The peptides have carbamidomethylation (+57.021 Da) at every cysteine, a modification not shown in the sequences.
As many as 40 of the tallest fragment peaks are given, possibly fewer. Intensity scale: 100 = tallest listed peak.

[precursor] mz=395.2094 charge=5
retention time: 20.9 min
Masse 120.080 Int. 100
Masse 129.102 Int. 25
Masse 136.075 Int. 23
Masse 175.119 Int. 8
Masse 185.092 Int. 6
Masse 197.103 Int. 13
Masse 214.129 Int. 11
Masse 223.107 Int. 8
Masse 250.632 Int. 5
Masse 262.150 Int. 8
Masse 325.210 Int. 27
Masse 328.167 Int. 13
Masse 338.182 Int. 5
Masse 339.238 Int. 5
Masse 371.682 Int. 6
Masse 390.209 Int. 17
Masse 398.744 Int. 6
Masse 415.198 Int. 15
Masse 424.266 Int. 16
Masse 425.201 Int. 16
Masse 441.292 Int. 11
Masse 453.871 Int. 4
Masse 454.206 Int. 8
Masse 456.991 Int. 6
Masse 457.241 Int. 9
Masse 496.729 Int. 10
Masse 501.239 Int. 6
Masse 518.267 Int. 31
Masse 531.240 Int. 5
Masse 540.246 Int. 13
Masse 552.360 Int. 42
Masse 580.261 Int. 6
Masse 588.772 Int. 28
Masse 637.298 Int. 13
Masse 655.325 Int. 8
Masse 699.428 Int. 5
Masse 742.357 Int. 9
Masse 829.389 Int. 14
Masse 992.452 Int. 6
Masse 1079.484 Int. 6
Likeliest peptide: FGRPLKPPSYSSHQQSR (99%)
Modifications: none | Chemical formula: C87H134N28O25 | Calculated monoisotopic mass: 1971.0075 Da | Organism: Homo sapiens | Measured neutral mass: 1971.011 Da
Annotation: 175.12 -> y(1); 262.15 -> y(2); 390.21 -> y(3); 518.27 -> y(4); 655.33 -> y(5); 328.17 -> y(5)++; 742.36 -> y(6); 371.68 -> y(6)++; 829.39 -> y(7); 415.20 -> y(7)++; 992.45 -> y(8); 496.73 -> y(8)++; 1079.48 -> y(9); 540.25 -> y(9)++; 588.77 -> y(10)++; 637.30 -> y(11)++; 425.20 -> y(11)+++; 699.43 -> b(6); 398.74 -> b(7)++; 501.24 -> y(4)-NH3; 250.63 -> y(4)-H2O++; 531.24 -> y(9)-H2O++; 580.26 -> y(10)-NH3++; 185.09 -> internal-PS; 214.13 -> internal-GR; 339.24 -> internal-PLK; 424.27 -> internal-GRPL; 120.08 -> imm. F; 136.08 -> imm. Y

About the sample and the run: Sampled organism(s): Homo sapiens. Sample details: clinical group: histologically normal; time: fetal; material: testis; extract: basic reversed-phase peptide fractionation; method: basic reversed-phase fractionation, LTQ Orbitrap Elite; fraction: 29. Proteolysis: trypsin. Precursors were fragmented using HCD.